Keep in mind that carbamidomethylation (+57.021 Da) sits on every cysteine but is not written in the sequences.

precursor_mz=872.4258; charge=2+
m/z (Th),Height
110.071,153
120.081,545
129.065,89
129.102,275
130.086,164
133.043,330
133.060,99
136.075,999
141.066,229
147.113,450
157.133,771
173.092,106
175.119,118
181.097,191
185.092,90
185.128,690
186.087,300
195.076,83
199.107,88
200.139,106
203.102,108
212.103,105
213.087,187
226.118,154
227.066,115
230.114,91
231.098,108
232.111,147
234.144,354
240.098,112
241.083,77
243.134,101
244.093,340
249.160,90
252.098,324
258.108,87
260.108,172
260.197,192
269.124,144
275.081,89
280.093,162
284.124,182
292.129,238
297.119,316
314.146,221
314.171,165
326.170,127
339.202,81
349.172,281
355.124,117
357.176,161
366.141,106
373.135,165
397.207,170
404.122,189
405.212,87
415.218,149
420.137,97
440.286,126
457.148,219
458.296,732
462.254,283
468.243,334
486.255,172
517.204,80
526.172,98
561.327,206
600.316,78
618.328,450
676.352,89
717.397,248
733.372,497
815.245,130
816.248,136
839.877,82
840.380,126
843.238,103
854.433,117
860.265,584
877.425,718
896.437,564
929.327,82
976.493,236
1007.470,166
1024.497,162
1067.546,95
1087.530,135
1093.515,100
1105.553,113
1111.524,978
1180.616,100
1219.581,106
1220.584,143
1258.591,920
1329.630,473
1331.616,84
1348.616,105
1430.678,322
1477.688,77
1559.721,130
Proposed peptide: ALETAFSQYGDVLDSK [99%]
Precursor error: +0.4 ppm | Intensity explained: 50% | Cleavages seen: 14 of 15 | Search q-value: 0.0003 | Residues whose order the peaks leave open: A1-L2
Marked peaks: {"136.075": "imm(Y)", "1111.524": "y10", "1258.591": "y11", "157.133": "a2", "185.128": "b2", "896.437": "y8", "120.081": "imm(F)", "733.372": "y7", "1329.630": "y12", "147.113": "y1", "234.144": "y2", "468.243": "b5-H2O", "1430.678": "y13", "462.254": "y4", "349.172": "y3", "129.102": "y1-H2O", "292.129": "int QY", "561.327": "y5", "213.087": "int ET-H2O", "486.255": "b5", "397.207": "b4-H2O", "1007.470": "y9-NH3", "314.171": "b3", "130.086": "y1-NH3", "1024.497": "y9", "415.218": "b4", "1559.721": "y14", "203.102": "int ET-CO", "231.098": "int ET", "173.092": "int TA", "243.134": "int LE", "1093.515": "y10-H2O", "676.352": "y6"}

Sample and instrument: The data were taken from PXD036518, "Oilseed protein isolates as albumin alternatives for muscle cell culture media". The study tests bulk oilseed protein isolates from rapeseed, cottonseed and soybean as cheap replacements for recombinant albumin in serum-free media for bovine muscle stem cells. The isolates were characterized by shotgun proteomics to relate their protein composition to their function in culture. Recorded for this sample: organism: Brassica napus; material: rapeseed protein isolate; extract: alkaline extraction, acid precipitation, soluble at pH 7.2, ultrafiltration 3 kDa. Digest: trypsin. These are HCD spectra acquired on Orbitrap Exploris 480.